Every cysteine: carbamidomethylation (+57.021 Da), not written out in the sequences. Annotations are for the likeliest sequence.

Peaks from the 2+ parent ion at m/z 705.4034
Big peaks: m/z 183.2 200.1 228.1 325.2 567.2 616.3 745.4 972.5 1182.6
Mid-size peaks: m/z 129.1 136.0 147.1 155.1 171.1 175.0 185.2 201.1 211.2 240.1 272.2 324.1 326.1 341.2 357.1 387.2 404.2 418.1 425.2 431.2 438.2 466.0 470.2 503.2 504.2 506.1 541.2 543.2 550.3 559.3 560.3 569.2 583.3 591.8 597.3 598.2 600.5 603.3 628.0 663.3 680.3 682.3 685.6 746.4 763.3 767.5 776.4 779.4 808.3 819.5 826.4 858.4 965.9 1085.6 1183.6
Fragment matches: y1 +K = 147.1, y3 +QE = 404.2, y4 +V = 503.2, y5 +I = 616.3, y6 +E = 745.4, y7 +L = 858.4, y8 +N = 972.5, y9 +L = 1085.6, y10 +P = 1182.6, y10 2+ = 591.8, b2 +NL = 228.1, b3 +P = 325.2, b4 +L = 438.2, y1-H2O = 129.1, y3-NH3 = 387.2, b7-H2O = 776.4, a2 = 200.1, y6 M+1 = 746.4, y10 M+1 = 1183.6
Possible identities: {"NLPLNLEIVQEK": "confident, 99%"}
Mods: none | Formula: C63H108N16O20 | Calculated monoisotopic mass: 1408.7926 Da | Precursor mass error: -0.2 ppm | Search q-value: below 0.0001 | Source protein: 5-oxoprolinase (ATP-hydrolyzing) (Tery_1019, Q117C9) | Position in protein: 421-432 | Protein's organism: Trichodesmium erythraeum | Order not shown by the fragments: N1-L2, Q10-E11

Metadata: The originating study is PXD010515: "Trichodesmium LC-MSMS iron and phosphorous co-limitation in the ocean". The sample was prepared from Trichodesmium erythraeum IMS101. Recorded for this sample: strain: IMS101. The protease used was trypsin. The instrument in this experiment was Orbitrap Fusion. Expect fragment mass errors of up to 0.5 m/z.